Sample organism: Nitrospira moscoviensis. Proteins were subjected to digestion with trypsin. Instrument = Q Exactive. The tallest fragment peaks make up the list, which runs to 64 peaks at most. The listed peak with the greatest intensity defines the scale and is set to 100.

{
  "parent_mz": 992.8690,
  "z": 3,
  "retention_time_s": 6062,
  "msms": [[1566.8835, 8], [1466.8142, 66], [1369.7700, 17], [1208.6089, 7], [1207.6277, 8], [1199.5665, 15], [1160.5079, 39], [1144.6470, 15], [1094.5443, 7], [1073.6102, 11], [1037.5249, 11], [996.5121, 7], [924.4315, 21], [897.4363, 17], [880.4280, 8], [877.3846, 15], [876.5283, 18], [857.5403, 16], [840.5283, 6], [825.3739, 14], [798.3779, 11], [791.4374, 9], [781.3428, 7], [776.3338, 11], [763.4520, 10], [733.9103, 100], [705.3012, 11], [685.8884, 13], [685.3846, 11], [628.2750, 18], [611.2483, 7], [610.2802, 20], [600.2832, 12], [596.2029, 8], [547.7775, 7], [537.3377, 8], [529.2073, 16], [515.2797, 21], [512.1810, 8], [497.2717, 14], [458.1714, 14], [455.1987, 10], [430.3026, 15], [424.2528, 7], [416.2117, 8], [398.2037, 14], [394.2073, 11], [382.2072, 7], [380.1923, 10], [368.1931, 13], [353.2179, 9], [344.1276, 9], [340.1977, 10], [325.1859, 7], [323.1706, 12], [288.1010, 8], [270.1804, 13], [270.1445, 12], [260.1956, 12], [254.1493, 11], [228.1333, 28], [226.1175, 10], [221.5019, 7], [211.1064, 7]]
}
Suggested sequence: VQSTVPDMNAVGLVVPPQATDSQVIGLLK (0.90)
Mods: none
Chemical formula: C131H222N34O42S
Monoisotopic mass: 2975.6002 Da
Mass error: -5.0 ppm
Share of listed intensity explained: 55%
Bond coverage: 11 of 28
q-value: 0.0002
Protein match: Uncharacterized protein (NITMOv2_1109, A0A0K2G9C6)
Location: 68-96
Neutral mass: 2975.585 Da
Order not fixed by the main ion series: V1-Q2, S3-T4, P6-G12, L13-V15, P17-Q18, T20-D21, S22-I25, G26-L27, L28-K29
Labelled peaks:
260.20,y2+
430.30,y4+
857.54,y8+
1073.61,y10+
1144.65,y11+
1369.77,y13+
685.38,y13++
1466.81,y14+
733.91,y14++
228.13,b2+
416.21,b4+
515.28,b5+
1199.57,b12+
211.11,b2-NH3+
398.20,b4-H2O+
497.27,b5-H2O+
226.12,int. PQ
270.18,int. VGL
323.17,int. PPQ
344.13,int. PDM
394.21,int. PPQA
458.17,int. PDMN
529.21,int. PDMNA
610.28,int. PPQATD
628.28,int. PDMNAV
685.89,y13++ isotope